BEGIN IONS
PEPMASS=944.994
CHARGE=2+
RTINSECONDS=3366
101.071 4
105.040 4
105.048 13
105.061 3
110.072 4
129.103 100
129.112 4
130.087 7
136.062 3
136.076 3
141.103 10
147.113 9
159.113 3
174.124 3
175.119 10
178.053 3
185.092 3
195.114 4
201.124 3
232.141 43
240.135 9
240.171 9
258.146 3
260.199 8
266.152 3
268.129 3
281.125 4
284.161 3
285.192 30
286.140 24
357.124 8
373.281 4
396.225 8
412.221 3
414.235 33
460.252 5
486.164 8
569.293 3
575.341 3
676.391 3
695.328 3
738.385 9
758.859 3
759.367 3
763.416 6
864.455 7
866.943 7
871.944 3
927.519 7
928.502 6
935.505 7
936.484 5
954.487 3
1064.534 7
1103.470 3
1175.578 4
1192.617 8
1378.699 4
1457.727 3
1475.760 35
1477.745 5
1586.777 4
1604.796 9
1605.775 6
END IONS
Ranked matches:
  [+57.0215]-VKEPSVQEATSTSDILK (80%)
  VK[+57.0215]EPSVQEATSTSDILK (5%)
Organism: Homo sapiens
Fragment matches for the leading candidate: [(101.07, "Imm-Q"), (129.10, "a_1"), (130.09, "y_1-NH3"), (147.11, "y_1"), (185.09, "int PS"), (240.14, "int KE-H2O"), (258.15, "int KE"), (260.20, "y_2"), (266.15, "int PSV-H2O"), (284.16, "int PSV"), (285.19, "b_2"), (373.28, "y_3"), (396.23, "b_3-H2O"), (412.22, "int PSVQ"), (414.24, "b_3"), (575.34, "y_5"), (676.39, "y_6"), (738.39, "y_14^2+"), (758.86, "b_14^2+"), (763.42, "y_7"), (864.46, "y_8"), (866.94, "y_16^2+"), (871.94, "b_16^2+"), (935.51, "y_9"), (936.48, "precursor-NH3^2+"), (954.49, "b_8"), (1064.53, "y_10"), (1175.58, "y_11-NH3"), (1192.62, "y_11"), (1378.70, "y_13"), (1457.73, "y_14-H2O"), (1475.76, "y_14"), (1586.78, "y_15-H2O"), (1604.80, "y_15")]

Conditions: Species listed for the study: Escherichia coli and Homo sapiens. Cleaved with trypsin. Peptide fragmentation: HCD.